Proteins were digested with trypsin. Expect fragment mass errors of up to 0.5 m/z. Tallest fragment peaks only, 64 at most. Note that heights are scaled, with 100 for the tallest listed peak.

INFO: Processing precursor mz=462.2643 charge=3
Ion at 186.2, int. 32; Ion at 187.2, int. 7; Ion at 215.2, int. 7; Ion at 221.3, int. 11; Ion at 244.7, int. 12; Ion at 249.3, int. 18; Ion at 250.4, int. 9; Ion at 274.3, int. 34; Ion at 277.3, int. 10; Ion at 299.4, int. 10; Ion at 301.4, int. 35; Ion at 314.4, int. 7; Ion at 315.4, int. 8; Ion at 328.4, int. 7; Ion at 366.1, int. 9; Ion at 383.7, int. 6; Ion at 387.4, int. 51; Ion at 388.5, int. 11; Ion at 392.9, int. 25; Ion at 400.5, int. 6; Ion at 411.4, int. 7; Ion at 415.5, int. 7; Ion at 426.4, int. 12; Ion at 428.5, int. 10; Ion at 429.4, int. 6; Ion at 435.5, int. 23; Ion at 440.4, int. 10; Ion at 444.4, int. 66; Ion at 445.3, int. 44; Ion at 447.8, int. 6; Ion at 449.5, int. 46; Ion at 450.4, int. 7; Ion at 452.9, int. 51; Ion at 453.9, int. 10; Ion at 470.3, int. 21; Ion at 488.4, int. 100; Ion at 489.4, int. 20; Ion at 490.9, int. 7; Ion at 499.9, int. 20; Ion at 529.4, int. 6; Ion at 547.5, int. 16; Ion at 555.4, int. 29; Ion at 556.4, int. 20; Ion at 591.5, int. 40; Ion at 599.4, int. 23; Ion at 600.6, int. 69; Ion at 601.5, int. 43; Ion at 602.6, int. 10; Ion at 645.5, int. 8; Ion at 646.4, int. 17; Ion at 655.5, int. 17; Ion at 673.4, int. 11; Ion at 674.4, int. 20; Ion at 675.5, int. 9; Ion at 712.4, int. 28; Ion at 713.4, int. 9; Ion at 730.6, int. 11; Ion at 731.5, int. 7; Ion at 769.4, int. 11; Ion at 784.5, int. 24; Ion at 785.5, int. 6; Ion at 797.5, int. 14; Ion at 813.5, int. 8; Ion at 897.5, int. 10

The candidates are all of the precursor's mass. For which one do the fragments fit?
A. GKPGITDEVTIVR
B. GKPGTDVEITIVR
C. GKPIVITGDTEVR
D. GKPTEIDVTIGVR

Option B. Match counts for b and y ions: 12 for A, 20 for B, 6 for C and 5 for D.

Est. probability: 99%
Ions assigned: 274.3 [y2+], 387.4 [y3+], 488.4 [y4+], 601.5 [y5+], 301.4 [y5++], 730.6 [y6+], 366.1 [y6++], 415.5 [y7++], 600.6 [y11++], 186.2 [b2+], 221.3 [b5++], 328.4 [b7++], 784.5 [b8+], 392.9 [b8++], 897.5 [b9+], 449.5 [b9++], 499.9 [b10++], 440.4 [b9-H2O++], 490.9 [b10-H2O++], 547.5 [b11-H2O++], 655.5 [b7+ or y12-H2O++], 388.5 [y3+ M+1], 489.4 [y4+ M+1], 602.6 [y5+ M+1], 785.5 [b8+ M+1]